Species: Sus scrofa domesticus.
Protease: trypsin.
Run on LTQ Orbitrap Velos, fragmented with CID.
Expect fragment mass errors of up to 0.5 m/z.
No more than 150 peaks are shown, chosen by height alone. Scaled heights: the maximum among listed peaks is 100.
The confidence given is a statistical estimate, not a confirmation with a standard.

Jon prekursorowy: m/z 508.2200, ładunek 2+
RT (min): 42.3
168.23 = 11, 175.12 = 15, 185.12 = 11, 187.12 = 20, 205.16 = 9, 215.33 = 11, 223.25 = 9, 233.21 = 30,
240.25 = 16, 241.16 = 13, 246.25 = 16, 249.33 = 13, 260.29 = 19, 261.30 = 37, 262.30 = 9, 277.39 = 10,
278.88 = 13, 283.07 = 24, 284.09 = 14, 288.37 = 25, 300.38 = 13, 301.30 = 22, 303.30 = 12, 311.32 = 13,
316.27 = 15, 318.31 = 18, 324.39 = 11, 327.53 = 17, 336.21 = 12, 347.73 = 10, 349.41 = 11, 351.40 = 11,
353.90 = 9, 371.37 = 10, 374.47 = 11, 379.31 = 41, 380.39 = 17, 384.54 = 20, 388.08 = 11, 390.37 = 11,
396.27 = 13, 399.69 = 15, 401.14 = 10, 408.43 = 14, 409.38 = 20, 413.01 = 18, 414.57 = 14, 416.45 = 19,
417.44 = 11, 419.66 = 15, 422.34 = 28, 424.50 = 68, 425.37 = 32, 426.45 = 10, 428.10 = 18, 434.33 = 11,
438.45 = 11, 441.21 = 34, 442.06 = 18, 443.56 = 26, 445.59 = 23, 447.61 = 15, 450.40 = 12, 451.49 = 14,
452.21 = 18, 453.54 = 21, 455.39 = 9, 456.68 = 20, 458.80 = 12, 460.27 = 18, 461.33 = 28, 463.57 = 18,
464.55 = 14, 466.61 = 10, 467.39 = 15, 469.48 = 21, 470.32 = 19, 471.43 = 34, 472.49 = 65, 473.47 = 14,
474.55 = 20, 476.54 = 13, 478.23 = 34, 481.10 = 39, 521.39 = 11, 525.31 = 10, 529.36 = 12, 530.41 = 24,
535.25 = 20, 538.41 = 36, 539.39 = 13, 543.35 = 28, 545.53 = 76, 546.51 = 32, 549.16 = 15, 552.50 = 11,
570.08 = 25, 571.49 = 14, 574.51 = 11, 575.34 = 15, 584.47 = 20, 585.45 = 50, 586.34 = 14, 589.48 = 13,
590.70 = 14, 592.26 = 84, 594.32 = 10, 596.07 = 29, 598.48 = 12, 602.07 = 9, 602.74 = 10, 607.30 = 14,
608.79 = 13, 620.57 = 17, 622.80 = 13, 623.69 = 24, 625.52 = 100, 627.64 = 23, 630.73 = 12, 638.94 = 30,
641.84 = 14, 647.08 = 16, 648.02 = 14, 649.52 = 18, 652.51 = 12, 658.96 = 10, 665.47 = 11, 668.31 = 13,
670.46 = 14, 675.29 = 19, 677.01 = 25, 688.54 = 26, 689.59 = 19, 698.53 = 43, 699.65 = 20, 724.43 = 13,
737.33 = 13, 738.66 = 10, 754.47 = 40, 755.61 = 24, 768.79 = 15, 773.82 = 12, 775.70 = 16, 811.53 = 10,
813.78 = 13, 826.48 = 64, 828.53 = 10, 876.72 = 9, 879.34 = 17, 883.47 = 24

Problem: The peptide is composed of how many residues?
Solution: Residues: 9.

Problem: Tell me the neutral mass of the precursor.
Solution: Subtract 1.00728 from the m/z and multiply the result by 2: 1014.425 Da.

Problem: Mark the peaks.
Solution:
* 233.21 = a2
* 261.30 = b2
* 318.31 = y3
* 396.27 = a3
* 424.50 = b3
* 478.23 = y4
* 535.25 = y5
* 538.41 = b5
* 539.39 = b5 isotope
* 592.26 = y6
* 698.53 = b6
* 699.65 = b6 isotope
* 826.48 = b7
* 883.47 = b8

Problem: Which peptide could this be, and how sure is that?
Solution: FIYGGC[Carbamidomethyl]QGN
Confidence: 0.99